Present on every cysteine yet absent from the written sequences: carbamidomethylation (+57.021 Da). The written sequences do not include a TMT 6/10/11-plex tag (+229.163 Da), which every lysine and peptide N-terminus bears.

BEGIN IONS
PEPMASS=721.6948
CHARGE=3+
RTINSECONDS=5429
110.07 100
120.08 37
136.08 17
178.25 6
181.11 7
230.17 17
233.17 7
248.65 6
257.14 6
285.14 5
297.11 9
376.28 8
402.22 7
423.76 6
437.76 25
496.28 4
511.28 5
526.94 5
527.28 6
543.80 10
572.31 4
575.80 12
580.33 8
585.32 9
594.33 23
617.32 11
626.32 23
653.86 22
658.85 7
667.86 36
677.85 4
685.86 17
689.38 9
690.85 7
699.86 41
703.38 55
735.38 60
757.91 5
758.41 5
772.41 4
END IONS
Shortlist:
1) GDKDM[Oxidation]ETFAHFIYD 99%
Formula: C92[13C]8H145N19[15N]2O30S; Precursor error: +10.6 ppm; Matched intensity: 58%; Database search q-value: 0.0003; Species: Desulfitobacterium hafniense; Precursor neutral mass: 2162.063 Da; Order taken from the database: G1-D2, K3-D4, H10-I12, Y13-D14
Peak assignments: 110.07 is Imm-H | 735.38 is b(9)++ | 699.86 is b(8)++ | 120.08 is Imm-F | 437.76 is b(4)++ | 626.32 is b(7)++ | 136.08 is Imm-Y | 230.17 is tag ion | 575.80 is b(6)++ | 617.32 is b(7)-H2O++ | 297.11 is y(2)+ | 690.85 is b(8)-H2O++ | 402.22 is b(2)+ | 257.14 is int(HF-CO) | 285.14 is int(HF) | 511.28 is b(5)++

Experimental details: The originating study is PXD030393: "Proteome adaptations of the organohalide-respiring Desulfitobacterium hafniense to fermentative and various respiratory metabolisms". The sample was taken from Desulfitobacterium hafniense DCB-2. Sample details: strain: DCB-2; material: cells; extract: OFF-Gel peptide fraction; fraction: 01. Protease for the digest: trypsin. Fragment spectra were generated by HCD and measured on Orbitrap Fusion Lumos.